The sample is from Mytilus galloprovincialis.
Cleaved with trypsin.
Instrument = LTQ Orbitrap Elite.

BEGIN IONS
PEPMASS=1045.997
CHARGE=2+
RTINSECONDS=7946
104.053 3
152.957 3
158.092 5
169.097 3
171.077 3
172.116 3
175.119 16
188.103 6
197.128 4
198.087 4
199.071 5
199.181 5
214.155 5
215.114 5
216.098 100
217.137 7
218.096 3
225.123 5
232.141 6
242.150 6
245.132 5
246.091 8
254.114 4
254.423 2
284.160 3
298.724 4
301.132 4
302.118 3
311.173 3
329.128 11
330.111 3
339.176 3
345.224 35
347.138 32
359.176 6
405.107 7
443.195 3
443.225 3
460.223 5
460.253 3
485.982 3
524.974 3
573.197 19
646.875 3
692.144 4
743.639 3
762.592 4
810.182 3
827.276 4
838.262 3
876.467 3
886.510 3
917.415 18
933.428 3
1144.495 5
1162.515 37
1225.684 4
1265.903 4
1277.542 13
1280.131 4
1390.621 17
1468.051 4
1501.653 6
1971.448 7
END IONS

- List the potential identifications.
  1. TNMLLQLDGSTPAC[Carbamidomethyl]EDIGR	near certain, 99%

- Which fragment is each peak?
  104.053 imm. M | 158.092 y1-NH3 | 169.097 int(PA) | 175.119 y1 | 188.103 a2 | 198.087 b2-H2O | 199.071 b2-NH3 | 214.155 int(LQ-CO) | 215.114 y2-NH3 | 216.098 b2 | 217.137 int(ML-CO) | 218.096 int(NM-CO) | 232.141 y2 | 242.150 int(LQ) | 245.132 int(ML) | 246.091 int(NM) | 329.128 b3-H2O | 330.111 b3-NH3 | 345.224 y3 | 347.138 b3 | 359.176 int(NML) | 405.107 int(C[Carbamidomethyl]ED) | 443.195 b4-NH3 | 443.225 y4-NH3 | 460.223 b4 | 460.253 y4 | 573.197 int(PAC[Carbamidomethyl]ED) | 917.415 y8 | 1144.495 y11-H2O | 1162.515 y11 | 1277.542 y12 | 1390.621 y13 | 1501.653 y14-NH3

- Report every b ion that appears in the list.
  b2, b3 and b4.